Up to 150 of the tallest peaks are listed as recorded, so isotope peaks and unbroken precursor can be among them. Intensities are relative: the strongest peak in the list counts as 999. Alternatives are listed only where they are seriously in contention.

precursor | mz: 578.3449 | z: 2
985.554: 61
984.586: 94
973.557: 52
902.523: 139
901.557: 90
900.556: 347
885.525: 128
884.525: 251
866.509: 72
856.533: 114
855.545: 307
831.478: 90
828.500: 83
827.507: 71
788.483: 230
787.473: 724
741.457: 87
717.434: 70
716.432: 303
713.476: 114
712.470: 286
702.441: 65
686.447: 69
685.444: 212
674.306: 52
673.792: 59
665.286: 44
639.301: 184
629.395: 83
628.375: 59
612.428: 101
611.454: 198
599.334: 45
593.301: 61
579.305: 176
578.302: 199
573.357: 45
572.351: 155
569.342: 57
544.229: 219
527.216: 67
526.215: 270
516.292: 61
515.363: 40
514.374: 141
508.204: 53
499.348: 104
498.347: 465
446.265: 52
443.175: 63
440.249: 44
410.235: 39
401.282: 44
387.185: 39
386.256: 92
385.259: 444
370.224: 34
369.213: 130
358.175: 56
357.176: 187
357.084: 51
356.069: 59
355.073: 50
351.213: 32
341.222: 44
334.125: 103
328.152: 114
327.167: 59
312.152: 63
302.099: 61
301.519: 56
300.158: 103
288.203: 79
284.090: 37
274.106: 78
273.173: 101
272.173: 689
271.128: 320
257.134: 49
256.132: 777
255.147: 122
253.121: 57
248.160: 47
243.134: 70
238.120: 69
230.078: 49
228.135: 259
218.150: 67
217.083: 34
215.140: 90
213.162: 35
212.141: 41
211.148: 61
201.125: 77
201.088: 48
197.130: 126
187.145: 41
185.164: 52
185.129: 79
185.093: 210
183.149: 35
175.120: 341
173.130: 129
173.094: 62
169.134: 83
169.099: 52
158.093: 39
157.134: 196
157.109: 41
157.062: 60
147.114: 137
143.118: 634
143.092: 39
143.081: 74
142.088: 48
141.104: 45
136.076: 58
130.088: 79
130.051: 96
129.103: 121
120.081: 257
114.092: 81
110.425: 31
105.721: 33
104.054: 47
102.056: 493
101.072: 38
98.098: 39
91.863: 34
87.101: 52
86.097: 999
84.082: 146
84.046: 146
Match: (fo)-QVIASDLIIR
Match confidence: 0.90
Elemental formula: C51H90N14O16
Theoretical neutral mass: 1154.6659 Da
Precursor mass error: +8.1 ppm
Intensity explained: 30%
Cleavages seen: 9 of 9
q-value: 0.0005
Protein: Low-density lipoprotein receptor-related protein 2 (LRP2, P98164)
Organism: Homo sapiens
Observed mass: 1154.675 Da
Residues whose order the peaks leave open: none
Assigned peaks:
84.046  immonium Q-NH3
86.097  immonium L/I
87.101  immonium L/I 13C
101.072  immonium Q
157.062  b1
157.109  y1-H2O
158.093  y1-NH3
175.120  y1
228.135  a2
238.120  b2-H2O
256.132  b2
257.134  b2 13C
274.106  int(ASD)
288.203  y2
341.222  a3
369.213  b3
401.282  y3
440.249  b4
514.374  y4
569.342  precursor-H2O++
629.395  y5
716.432  y6
717.434  y6 13C
787.473  y7
788.483  y7 13C
900.556  y8
901.557  y8 13C

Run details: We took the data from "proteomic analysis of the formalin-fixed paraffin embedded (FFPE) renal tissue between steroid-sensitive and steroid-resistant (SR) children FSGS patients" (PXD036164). The sample comes from Homo sapiens. Recorded for this sample: material: kidney biopsy, formalin-fixed paraffin-embedded; clinical group: focal segmental glomerulosclerosis (children). Digested with trypsin. The peptide ions were fragmented by HCD; the mass spectrometer was Q Exactive HF.